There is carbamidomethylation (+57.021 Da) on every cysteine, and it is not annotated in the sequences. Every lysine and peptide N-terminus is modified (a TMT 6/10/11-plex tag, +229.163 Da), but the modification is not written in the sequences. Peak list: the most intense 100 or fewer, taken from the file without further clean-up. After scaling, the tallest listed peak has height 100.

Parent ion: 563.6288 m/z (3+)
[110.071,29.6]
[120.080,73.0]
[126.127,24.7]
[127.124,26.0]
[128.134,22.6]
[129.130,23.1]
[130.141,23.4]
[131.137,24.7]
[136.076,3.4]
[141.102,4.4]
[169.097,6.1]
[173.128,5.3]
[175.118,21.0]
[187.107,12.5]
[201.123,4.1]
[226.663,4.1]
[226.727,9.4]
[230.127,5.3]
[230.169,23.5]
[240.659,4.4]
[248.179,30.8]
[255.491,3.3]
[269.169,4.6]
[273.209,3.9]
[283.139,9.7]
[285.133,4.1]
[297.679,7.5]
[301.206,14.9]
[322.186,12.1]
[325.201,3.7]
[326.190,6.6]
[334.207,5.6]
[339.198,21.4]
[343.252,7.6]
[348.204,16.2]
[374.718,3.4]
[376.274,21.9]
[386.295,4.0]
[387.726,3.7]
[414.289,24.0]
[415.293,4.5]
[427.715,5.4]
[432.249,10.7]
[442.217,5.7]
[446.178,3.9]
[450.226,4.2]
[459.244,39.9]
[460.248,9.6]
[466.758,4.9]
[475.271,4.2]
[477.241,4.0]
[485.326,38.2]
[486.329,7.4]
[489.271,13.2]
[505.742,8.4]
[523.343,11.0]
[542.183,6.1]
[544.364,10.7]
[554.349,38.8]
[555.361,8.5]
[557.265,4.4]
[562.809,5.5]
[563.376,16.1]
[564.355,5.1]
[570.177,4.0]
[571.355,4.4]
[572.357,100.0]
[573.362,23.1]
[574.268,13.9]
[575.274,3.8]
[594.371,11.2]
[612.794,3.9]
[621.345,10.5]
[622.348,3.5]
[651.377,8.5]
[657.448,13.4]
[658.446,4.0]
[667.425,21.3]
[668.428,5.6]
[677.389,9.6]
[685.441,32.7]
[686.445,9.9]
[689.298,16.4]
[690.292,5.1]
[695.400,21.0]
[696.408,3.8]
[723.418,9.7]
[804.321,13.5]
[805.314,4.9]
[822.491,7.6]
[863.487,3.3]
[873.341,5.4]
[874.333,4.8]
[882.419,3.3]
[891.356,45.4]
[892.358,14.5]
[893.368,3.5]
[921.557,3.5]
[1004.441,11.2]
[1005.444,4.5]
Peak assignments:
175.118 → y1
322.186 → y2
459.244 → y3
230.127 → y3^2
574.268 → y4
689.298 → y5
804.321 → y6
891.356 → y7
446.178 → y7^2
1004.441 → y8
301.206 → b1
414.289 → b2
485.326 → b3
572.357 → b4
685.441 → b5
442.217 → y3-NH3
873.341 → y7-H2O
874.333 → y7-NH3
554.349 → b4-H2O
667.425 → b5-H2O
273.209 → a1
386.295 → a2
544.364 → a4
657.448 → a5
173.128 → internal SL-CO
201.123 → internal SL
285.133 → internal HF
110.071 → H immonium
120.080 → F immonium
230.169 → intact tag
126.127 → reporter
127.124 → reporter
128.134 → reporter
129.130 → reporter
130.141 → reporter
131.137 → reporter
415.293 → b2 M+1
460.248 → y3 M+1
486.329 → b3 M+1
555.361 → b4-H2O M+1
573.362 → b4 M+1
575.274 → y4 M+1
658.446 → a5 M+1
668.428 → b5-H2O M+1
686.445 → b5 M+1
690.292 → y5 M+1
805.314 → y6 M+1
892.358 → y7 M+1
893.368 → y7 M+2
1005.444 → y8 M+1
First choice: AIASLLSDDDHFR - firm
Chemical formula: C71[13C]4H118N19[15N]O24
Calculated mass: 1687.8732 Da
Matched intensity: 69%
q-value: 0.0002
Measured neutral mass: 1687.865 Da
Order taken from the database: none

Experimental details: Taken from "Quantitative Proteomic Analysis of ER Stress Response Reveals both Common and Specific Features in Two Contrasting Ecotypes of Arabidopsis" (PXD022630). Organism(s): Arabidopsis thaliana. Sample conditions: material: whole seedlings. The digestion used trypsin. How were the spectra acquired? On Q Exactive, using HCD.